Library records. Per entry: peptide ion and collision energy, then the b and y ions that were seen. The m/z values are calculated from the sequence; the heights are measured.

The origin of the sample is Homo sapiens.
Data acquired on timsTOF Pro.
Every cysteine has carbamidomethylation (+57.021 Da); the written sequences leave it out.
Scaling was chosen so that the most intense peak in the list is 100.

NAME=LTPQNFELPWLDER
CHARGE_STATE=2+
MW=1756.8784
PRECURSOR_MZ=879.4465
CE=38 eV
m/z  Abund  assignment
304.16  61  y2
419.19  59  y3
440.25  48  b4
532.27  90  y4
554.29  96  b5
701.36  100  b6
718.35  85  y5
815.40  96  y6
830.40  82  b7
928.49  55  y7
943.49  65  b8
1057.53  67  y8
1204.60  30  y9
1318.64  35  y10
1339.70  49  b11
1446.70  52  y11

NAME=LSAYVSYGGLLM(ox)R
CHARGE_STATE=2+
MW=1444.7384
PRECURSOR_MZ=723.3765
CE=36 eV
m/z  Abund  assignment
272.16  52  b3
322.15  19  y2
435.22  58  b4
435.24  20  y3
534.29  23  b5
548.32  17  y4
605.34  29  y5
621.32  16  b6
662.37  99  y6
784.39  15  b7
825.43  72  y7
841.41  6  b8
912.46  100  y8
1011.51  22  b10
1011.53  20  y9
1174.59  23  y10
1245.63  20  y11
1271.63  17  b12
1332.66  14  y12

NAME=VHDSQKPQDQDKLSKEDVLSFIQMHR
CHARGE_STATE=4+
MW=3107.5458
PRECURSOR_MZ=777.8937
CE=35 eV
m/z  Abund  assignment
220.10  45  b4^2+
237.13  44  b2
286.14  26  y4^2+
352.16  51  b3
416.22  52  y6^2+
439.19  49  b4
443.22  42  y3
459.73  59  y7^2+
460.73  36  b8^2+
518.25  48  b9^2+
567.25  69  b5
571.28  100  y4
639.79  79  b11^2+
684.36  69  y5
695.35  7  b6
760.38  46  b13^2+
803.89  44  b14^2+
831.43  34  y6
851.95  20  y14^2+
867.94  48  b15^2+
918.46  49  y7
920.46  46  b8
973.51  38  y16^2+
989.98  32  b17^2+
1031.55  32  y8
1096.05  44  b19^2+
1130.61  18  y9
1245.64  22  y10
1399.19  60  b24^2+

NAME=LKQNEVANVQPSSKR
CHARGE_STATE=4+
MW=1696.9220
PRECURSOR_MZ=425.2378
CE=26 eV
m/z  Abund  assignment
287.67  71  y5^2+
458.25  49  y8^2+
477.28  49  y4
574.33  100  y5
613.33  28  b5
702.39  36  y6
897.48  28  b8
915.50  5  y8

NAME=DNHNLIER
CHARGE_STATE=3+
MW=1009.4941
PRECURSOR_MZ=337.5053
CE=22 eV
m/z  Abund  assignment
304.16  68  y2
367.14  82  b3
417.25  56  y3
481.18  100  b4
644.37  77  y5

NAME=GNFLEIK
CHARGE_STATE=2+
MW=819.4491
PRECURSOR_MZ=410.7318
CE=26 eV
m/z  Abund  assignment
260.20  60  y2
319.14  48  b3
389.24  21  y3
502.32  69  y4
649.39  100  y5

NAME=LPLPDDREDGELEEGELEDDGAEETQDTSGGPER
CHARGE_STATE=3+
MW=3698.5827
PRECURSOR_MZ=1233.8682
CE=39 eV
m/z  Abund  assignment
324.23  71  b3
515.26  7  y5
602.29  83  y6
651.33  57  b6
740.35  19  b13^2+
804.87  47  b14^2+
818.36  41  y8
896.86  51  y17^2+
897.91  41  b16^2+
946.42  26  y9
954.45  100  b17^2+
1018.97  55  b18^2+
1046.43  21  y20^2+
1047.47  40  y10
1134.00  57  b20^2+
1176.51  62  y11
1232.02  21  y23^2+
1237.57  29  b11
1327.07  46  b24^2+
1377.59  35  b25^2+

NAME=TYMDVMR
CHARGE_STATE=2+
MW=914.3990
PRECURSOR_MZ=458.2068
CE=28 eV
m/z  Abund  assignment
306.16  61  y2
405.23  66  y3
520.25  47  y4
651.30  52  y5
814.36  100  y6

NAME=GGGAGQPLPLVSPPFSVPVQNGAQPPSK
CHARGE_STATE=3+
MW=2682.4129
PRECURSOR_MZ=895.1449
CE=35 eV
m/z  Abund  assignment
243.11  24  b4
331.20  53  y3
428.19  28  b6
428.25  58  y4
463.74  43  y9^2+
525.24  11  b7
556.31  21  y5
561.80  100  y11^2+
611.33  26  y12^2+
638.33  57  b8
654.85  17  y13^2+
684.37  19  y7
798.41  16  y8
825.44  43  y16^2+
848.46  17  b10
868.95  30  y17^2+
926.47  27  y9
947.53  37  b11
1025.54  20  y10
1034.56  10  b12
1122.59  40  y11
1128.62  15  y22^2+
1131.62  19  b13
1221.66  8  y12
1375.74  13  b15
1561.84  24  b17

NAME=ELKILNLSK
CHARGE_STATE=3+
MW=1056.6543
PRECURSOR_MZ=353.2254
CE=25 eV
m/z  Abund  assignment
234.14  39  y2
344.22  43  y6^2+
347.23  84  y3
371.23  100  b3
456.28  62  b8^2+
461.27  61  y4
484.31  37  b4
574.36  49  y5
597.40  30  b5
687.44  62  y6
711.44  41  b6

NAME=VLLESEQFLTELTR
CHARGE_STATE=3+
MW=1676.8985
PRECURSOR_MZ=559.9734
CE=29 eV
m/z  Abund  assignment
326.24  65  b3
389.25  47  y3
455.29  42  b4
518.29  58  y4
542.32  59  b5
619.34  100  y5
732.43  38  y6
799.42  50  b7
879.49  71  y7
946.49  58  b8
1007.55  8  y8

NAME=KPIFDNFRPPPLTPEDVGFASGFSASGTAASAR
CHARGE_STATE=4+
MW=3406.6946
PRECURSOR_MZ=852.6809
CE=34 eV
m/z  Abund  assignment
333.19  27  y3
339.24  42  b3
404.23  34  y4
475.26  25  y5
509.78  39  b8^2+
513.25  56  y11^2+
576.31  70  y6
585.28  70  y13^2+
620.80  43  y14^2+
633.33  49  y7
711.90  34  b12^2+
715.38  12  b6
720.36  41  y8
762.42  59  b13^2+
791.40  39  y9
875.47  61  b15^2+
878.43  92  y10
932.98  100  b16^2+
942.94  35  y20^2+
982.52  63  b17^2+
1011.03  24  b18^2+
1018.55  56  b8
1025.50  50  y11
1082.52  31  y12
1084.56  36  b19^2+
1120.08  42  b20^2+
1163.60  44  b21^2+
1169.55  38  y13
1192.11  51  b22^2+

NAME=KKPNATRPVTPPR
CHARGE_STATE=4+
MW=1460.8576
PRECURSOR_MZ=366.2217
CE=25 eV
m/z  Abund  assignment
272.17  48  y2
369.22  60  y3
462.27  55  y8^2+
468.29  17  b4
470.27  100  y4
539.33  68  b5
569.34  31  y5
603.34  61  y11^2+
666.39  61  y6
667.39  20  y12^2+

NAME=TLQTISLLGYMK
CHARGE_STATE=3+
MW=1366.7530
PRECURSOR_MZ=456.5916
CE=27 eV
m/z  Abund  assignment
343.20  47  b3
441.22  78  y3
444.25  95  b4
498.24  90  y4
611.32  100  y5